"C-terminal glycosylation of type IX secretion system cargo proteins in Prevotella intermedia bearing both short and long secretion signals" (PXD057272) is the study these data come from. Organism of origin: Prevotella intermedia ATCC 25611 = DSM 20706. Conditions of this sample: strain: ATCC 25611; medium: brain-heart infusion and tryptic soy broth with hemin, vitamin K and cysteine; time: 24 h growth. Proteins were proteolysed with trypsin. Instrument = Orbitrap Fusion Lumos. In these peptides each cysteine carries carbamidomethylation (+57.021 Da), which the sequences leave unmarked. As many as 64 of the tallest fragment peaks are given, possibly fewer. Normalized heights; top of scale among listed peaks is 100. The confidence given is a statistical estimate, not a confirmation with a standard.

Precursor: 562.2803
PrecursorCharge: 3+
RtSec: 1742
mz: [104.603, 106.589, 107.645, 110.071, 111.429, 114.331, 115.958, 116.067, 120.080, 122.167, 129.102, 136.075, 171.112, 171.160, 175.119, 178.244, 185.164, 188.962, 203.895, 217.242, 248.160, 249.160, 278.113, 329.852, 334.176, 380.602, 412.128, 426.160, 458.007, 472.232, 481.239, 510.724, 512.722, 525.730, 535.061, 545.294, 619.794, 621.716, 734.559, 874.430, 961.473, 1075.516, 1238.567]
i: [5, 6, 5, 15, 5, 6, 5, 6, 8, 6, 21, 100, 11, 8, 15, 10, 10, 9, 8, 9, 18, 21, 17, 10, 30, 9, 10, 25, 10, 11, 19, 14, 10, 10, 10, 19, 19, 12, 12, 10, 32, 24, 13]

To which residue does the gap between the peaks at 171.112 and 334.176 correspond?
The peaks are 163.064 apart, matching tyrosine (Y) with residue mass 163.063.

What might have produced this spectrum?
LGYIYNSNDNLKDR
Probability correct: 99%

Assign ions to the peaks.
imm Y (136.08); y8 (961.47); b3 (334.18); y9 (1075.52); y10(2+) (619.79); y8(2+) (481.24); internal YN (278.11); y1 (175.12); y10 (1238.57); b2 (171.11); y8-H2O(2+) (472.23); y7 (874.43)

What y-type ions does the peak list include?
y1, y7, y8, y9 and y10.

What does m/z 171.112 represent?
At m/z 171.112 the ion is b2, which denotes the first 2 residues (LG), charge 1+.

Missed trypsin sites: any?
Cleavage did not occur after K12; the total is 1.